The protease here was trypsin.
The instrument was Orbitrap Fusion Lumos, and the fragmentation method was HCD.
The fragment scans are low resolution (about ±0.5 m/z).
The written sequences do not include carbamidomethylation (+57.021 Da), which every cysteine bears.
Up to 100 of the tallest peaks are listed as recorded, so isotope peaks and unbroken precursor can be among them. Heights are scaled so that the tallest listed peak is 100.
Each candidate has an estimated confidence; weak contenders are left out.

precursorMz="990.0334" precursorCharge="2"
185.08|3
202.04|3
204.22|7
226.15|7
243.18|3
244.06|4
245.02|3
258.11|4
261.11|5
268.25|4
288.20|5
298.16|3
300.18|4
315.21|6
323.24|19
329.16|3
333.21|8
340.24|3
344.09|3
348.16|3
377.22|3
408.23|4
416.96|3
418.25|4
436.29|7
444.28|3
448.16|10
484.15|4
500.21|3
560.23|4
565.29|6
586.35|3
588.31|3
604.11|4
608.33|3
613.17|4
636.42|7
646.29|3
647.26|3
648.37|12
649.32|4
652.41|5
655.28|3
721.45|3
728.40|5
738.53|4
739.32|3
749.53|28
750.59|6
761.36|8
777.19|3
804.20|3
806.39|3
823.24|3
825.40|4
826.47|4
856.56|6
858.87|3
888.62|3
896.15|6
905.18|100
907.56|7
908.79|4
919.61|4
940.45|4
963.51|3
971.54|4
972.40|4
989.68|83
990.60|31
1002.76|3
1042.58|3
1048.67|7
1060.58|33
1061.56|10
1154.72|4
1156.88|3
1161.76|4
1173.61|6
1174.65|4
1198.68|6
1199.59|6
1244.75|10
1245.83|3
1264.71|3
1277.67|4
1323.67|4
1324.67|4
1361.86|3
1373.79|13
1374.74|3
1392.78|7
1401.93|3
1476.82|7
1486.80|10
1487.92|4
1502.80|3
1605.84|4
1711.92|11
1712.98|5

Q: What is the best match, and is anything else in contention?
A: GIPPKIEALPSDISIDEGK - 90%

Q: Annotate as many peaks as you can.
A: [(905.18, "y17^2+"), (1060.58, "y10"), (1373.79, "y13"), (648.37, "y6"), (1711.92, "y16"), (1244.75, "y12"), (1486.80, "y14"), (448.16, "y4"), (1061.56, "y10 isotope"), (333.21, "y3"), (761.36, "y7"), (204.22, "y2"), (1173.61, "y11"), (315.21, "y3-H2O"), (1712.98, "y16 isotope"), (919.61, "b9"), (1487.92, "y14 isotope"), (1174.65, "y11 isotope"), (268.25, "b3"), (649.32, "y6 isotope"), (1042.58, "y10-H2O"), (963.51, "y9"), (1374.74, "y13 isotope"), (1245.83, "y12 isotope")]

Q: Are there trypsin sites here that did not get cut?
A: Yes: after K5 (1 in all).

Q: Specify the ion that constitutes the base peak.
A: m/z: 905.18 | Ion: y17^2+ | Description: the last 17 residues (PPKIEALPSDISIDEGK), charge 2+

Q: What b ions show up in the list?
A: b3 and b9.